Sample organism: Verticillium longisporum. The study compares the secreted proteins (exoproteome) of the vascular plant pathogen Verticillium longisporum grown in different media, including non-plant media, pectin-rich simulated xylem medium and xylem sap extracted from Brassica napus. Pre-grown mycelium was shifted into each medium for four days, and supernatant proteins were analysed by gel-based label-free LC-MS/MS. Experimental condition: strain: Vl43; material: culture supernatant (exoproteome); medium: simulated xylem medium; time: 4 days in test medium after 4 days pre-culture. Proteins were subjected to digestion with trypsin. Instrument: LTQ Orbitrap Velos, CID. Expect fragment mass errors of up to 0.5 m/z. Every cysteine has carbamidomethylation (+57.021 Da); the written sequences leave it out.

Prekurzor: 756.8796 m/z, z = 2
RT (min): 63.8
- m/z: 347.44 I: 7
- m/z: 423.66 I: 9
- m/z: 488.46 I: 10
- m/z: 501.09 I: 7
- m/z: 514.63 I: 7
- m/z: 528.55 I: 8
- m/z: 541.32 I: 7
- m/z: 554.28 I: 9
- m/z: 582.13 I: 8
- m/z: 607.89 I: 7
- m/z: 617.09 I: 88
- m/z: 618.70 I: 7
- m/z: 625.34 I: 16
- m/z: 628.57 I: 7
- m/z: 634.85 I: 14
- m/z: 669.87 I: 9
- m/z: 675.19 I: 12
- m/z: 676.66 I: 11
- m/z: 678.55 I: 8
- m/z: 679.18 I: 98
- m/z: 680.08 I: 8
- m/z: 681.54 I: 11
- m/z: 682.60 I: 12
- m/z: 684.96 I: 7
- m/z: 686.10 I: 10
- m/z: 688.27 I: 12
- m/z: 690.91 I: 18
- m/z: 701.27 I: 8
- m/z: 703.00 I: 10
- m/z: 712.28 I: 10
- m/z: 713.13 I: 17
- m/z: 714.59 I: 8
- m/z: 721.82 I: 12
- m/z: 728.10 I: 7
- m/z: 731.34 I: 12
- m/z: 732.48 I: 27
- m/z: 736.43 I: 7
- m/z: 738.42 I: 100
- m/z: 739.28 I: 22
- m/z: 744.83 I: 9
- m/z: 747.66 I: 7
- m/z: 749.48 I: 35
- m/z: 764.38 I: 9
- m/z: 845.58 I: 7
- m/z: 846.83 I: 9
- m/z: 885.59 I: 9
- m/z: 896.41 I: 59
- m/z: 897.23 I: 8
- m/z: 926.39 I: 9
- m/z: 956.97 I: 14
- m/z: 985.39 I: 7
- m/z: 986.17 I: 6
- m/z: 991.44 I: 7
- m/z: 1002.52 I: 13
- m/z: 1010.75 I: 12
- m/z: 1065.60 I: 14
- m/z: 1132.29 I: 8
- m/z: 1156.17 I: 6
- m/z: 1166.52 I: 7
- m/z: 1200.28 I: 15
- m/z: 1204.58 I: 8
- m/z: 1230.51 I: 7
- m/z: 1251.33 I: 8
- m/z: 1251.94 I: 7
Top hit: KVEFLFPGFWEN
Match confidence: 0.99
Formula: C76H101N15O18; Calculated mass: 1511.7449 Da; Explained intensity: 25%; Cleavages seen: 3 of 11; Neutral mass: 1511.745 Da
Assignments: 749.48 [y6] | 896.41 [y7 +F] | 617.09 [b5] | 764.38 [b6 +F] | 1065.60 [b9 +PGF] | 731.34 [y6-H2O] | 991.44 [y8-H2O] | 736.43 [a6] | 897.23 [y7 isotope]